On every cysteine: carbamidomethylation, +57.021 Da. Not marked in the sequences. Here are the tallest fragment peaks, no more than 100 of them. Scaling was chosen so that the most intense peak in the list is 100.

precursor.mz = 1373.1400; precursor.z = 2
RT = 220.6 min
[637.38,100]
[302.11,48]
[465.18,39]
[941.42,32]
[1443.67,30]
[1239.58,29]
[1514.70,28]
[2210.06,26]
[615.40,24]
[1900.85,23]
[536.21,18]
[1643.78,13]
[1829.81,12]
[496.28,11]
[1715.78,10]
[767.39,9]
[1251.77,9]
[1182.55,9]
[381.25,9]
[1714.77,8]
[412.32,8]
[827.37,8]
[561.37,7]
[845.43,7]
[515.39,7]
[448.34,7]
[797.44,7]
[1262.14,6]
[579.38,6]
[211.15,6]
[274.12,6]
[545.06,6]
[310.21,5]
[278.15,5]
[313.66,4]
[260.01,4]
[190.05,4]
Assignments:
PI internal	211.15
a2	274.12
y2	278.15
b2	302.11
PIV internal	310.21
APIV internal	381.25
b3	465.18
PIVAD internal	496.28
b4	536.21
y6	827.37
b7	845.43
y7	941.42
y10	1182.55
y11	1239.58
y13	1443.67
y14	1514.70
y15	1643.78
y16	1714.77
y16 13C	1715.78
y17	1829.81
y18	1900.85
y21	2210.06
Possible identities:
1. DWYAPIVADAEAGFGGALNCFELMK (prob. 99%)
Modifications: only the fixed ones
Theoretical neutral mass: 2744.2615 Da
Error: +1.5 ppm
Explained intensity: 65%
Protein's organism: Caenorhabditis elegans
Measured neutral mass: 2744.265 Da
Order not shown by the fragments: D1-W2, P5-V7, G13-F14, G16-L18, C20-L23, M24-K25

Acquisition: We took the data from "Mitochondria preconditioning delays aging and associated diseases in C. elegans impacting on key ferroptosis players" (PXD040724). Sample source (organism): Caenorhabditis elegans. Sample conditions: material: whole worms; extract: tryptic digest of worm lysate. Digestion of the proteins employed trypsin. Instrument used: Q Exactive.